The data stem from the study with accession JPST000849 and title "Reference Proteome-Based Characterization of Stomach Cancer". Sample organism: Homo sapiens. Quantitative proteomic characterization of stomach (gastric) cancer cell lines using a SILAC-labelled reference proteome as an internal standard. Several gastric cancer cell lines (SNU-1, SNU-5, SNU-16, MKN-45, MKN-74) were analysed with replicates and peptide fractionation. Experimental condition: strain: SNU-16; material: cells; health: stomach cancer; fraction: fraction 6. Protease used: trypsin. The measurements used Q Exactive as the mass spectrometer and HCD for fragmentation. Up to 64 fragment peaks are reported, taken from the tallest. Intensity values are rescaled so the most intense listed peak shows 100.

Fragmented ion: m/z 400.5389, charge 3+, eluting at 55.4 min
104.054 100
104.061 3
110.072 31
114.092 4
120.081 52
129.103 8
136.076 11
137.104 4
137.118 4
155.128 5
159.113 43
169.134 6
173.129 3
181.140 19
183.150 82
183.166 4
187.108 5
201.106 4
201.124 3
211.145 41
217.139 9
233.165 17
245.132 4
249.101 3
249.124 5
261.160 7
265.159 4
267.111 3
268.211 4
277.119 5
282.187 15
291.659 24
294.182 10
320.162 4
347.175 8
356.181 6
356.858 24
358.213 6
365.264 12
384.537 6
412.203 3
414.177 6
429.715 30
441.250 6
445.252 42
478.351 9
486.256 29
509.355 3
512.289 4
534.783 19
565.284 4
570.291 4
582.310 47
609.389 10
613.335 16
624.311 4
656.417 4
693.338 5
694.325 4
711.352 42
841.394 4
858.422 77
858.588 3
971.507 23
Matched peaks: 181.140 is y1 +R(+6) | 282.187 is y2 +T | 445.252 is y3 +Y | 582.310 is y4 +H | 291.659 is y4++ | 711.352 is y5 +E | 356.181 is y5++ | 858.422 is y6 +F | 429.715 is y6++ | 971.507 is y7 +L | 486.256 is y7++ | 534.783 is y8++ +P | 356.858 is y8+++ | 265.159 is y2-NH3 | 565.284 is y4-NH3 | 693.338 is y5-H2O | 694.325 is y5-NH3 | 347.175 is y5-H2O++ | 841.394 is y6-NH3 | 201.106 is a2 | 183.150 is PL-CO internal | 211.145 is PL internal | 233.165 is LF-CO internal | 249.101 is EH-H2O internal | 249.124 is FE-CO internal | 261.160 is LF internal | 267.111 is EH internal | 277.119 is FE internal | 358.213 is PLF internal | 414.177 is FEH internal | 624.311 is PLFEH internal | 104.054 is immonium M | 110.072 is immonium H | 120.081 is immonium F | 136.076 is immonium Y
Sequence: MPLFEHYTR(+6)
Estimated confidence: confident
PTMs: a heavy SILAC label on R9; Molecular formula: C49[13C]6H80N14O14S; Calculated mass: 1198.5900 Da; Precursor error: +4.0 ppm; Bond coverage: 8 of 8; Protein match: Cytosol aminopeptidase (LAP3, P28838); Organism: Homo sapiens; Neutral mass: 1198.595 Da